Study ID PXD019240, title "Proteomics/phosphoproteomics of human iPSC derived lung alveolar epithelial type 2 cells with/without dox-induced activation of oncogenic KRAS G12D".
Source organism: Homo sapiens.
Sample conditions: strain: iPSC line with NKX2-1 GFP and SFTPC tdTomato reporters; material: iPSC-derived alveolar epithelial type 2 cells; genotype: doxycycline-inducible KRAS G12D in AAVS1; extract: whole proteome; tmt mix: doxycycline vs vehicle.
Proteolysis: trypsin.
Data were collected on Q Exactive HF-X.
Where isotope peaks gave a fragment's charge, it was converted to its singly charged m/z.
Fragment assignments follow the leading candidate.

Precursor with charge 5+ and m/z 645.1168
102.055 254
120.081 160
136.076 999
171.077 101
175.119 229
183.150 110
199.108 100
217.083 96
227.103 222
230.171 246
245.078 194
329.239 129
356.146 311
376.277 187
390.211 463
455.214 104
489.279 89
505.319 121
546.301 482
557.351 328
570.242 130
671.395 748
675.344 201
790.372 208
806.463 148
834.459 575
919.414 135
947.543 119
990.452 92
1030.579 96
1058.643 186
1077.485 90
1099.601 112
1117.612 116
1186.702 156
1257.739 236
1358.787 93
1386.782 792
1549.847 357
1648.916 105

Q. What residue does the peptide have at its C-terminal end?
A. Arginine, written R.

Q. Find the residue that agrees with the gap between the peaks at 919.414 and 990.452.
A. Delta = 71.038; match: alanine (A) (residue mass 71.037).

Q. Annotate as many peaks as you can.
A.
ion	m/z
immonium E	102.055
immonium Y	136.076
y1	175.119
PE-CO internal	199.108
DE-CO internal	217.083
PE internal	227.103
whole tag	230.171
DE internal	245.078
b1	329.239
PEE internal	356.146
y3	390.211
PEEV internal	455.214
y4	489.279
y5	546.301
b3	557.351
PEEVD internal	570.242
b4	671.395
y6	675.344
y7	790.372
a5	806.463
b5	834.459
y8	919.414
b6	947.543
y9	990.452
b7-H2O	1030.579
y10	1077.485
b8-H2O	1117.612

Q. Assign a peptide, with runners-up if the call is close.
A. [TMT6plex]-VLDNYLTSPLPEEVDETSAEDEGVSQR - firm, 99%

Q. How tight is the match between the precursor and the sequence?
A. The error is +0.4 ppm relative to the theoretical m/z of 645.1165.